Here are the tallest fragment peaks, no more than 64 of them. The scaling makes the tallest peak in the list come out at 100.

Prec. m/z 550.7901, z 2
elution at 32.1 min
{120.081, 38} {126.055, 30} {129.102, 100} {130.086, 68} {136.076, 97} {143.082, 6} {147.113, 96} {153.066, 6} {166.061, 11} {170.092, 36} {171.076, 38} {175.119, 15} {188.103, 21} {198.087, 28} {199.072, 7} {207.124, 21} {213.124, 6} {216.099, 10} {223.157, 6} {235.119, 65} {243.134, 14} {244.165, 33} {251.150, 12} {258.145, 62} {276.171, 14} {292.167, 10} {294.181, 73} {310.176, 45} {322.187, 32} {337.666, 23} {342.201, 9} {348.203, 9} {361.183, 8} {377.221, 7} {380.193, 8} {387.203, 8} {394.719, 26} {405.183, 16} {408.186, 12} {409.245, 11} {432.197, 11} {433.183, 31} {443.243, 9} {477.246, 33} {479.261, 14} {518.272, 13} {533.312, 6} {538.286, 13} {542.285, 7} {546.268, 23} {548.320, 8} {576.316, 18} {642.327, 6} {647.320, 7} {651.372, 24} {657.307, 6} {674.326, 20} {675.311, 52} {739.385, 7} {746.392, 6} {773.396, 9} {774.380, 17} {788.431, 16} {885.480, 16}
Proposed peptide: QSPHLEVYK
Posterior probability: 99%
Modifications: none; Theoretical neutral mass: 1099.5662 Da; Precursor error: -0.5 ppm; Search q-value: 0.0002; Protein: Chaperone protein HtpG (htpG, P61188); Taxon: Treponema denticola; Measured neutral mass: 1099.566 Da
Marked peaks:
- y_1-H2O, 129.102
- y_1-NH3, 130.086
- immonium Y, 136.076
- y_1, 147.113
- a_2, 188.103
- b_2-H2O, 198.087
- b_2-NH3, 199.072
- internal-PH-CO, 207.124
- b_2, 216.099
- internal-HL-CO, 223.157
- internal-PH, 235.119
- internal-LE, 243.134
- internal-HL, 251.150
- y_2-H2O, 292.167
- y_2, 310.176
- b_6-H2O^2+, 337.666
- internal-LEV, 342.201
- internal-PHL, 348.203
- internal-HLE, 380.193
- b_7-H2O^2+, 387.203
- y_6^2+, 394.719
- y_3, 409.245
- b_4-H2O, 432.197
- b_4-NH3, 433.183
- y_7^2+, 443.243
- internal-PHLE, 477.246
- internal-HLEV, 479.261
- y_4, 538.286
- b_5-NH3, 546.268
- internal-PHLEV, 576.316
- y_5, 651.372
- b_6-H2O, 674.326
- b_6-NH3, 675.311
- b_7-H2O, 773.396
- b_7-NH3, 774.380
- y_6, 788.431
- y_7, 885.480

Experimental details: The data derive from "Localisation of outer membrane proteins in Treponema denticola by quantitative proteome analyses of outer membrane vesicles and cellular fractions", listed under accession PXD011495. The material is from Treponema denticola ATCC 35405. Sample conditions: strain: ATCC 35405. Proteolysis: trypsin. Which instrument? Q Exactive.